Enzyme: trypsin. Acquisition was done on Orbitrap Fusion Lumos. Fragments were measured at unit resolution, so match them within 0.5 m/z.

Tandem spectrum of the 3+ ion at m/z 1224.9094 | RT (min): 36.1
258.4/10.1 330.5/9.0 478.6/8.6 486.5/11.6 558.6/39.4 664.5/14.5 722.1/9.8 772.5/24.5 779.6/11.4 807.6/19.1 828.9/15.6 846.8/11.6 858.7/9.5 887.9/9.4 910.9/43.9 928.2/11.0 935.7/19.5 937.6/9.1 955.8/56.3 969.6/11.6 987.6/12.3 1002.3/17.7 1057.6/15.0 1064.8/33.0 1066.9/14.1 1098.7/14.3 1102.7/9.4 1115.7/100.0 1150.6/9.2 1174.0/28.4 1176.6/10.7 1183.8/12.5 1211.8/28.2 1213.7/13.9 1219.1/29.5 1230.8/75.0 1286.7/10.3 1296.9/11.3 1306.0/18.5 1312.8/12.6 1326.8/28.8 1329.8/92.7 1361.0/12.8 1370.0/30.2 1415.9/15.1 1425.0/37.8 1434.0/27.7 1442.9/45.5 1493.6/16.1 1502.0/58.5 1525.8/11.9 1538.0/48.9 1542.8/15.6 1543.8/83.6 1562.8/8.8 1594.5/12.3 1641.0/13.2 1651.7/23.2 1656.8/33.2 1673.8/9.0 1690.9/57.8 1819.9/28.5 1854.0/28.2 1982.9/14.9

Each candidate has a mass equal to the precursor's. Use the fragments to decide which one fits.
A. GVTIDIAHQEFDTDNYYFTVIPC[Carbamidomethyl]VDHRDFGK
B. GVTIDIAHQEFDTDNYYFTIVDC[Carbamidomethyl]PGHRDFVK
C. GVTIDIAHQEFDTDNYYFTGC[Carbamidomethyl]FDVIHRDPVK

Best fit: B
Tally of matched b and y ions: 29 for A, 35 for B and 27 for C.

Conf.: secure, 99%
Fragment ions:
664.5: y5
858.7: y7
955.8: y8
478.6: y8 2+
1115.7: y9
558.6: y9 2+
1230.8: y10
1329.8: y11
1442.9: y12
722.1: y12 2+
1543.8: y13
1690.9: y14
1854.0: y15
1370.0: y22 2+
1434.0: y23 2+
1502.0: y24 2+
1538.0: y25 2+
1594.5: y26 2+
258.4: b3
486.5: b5
807.6: b8
935.7: b9
1064.8: b10
1211.8: b11
1326.8: b12
1542.8: b14
1656.8: b15
828.9: b15 2+
1819.9: b16
910.9: b16 2+
1982.9: b17
1641.0: b28 2+
1176.6: b30 3+
937.6: y8-H2O
1098.7: y9-NH3
1312.8: y11-NH3
1361.0: y22-H2O 2+
1493.6: y24-H2O 2+
779.6: a8
1183.8: a11
1425.0: y23-H2O 2+ or y12-H2O
1525.8: b14-NH3 or y13-H2O
1219.1: p-H2O 3+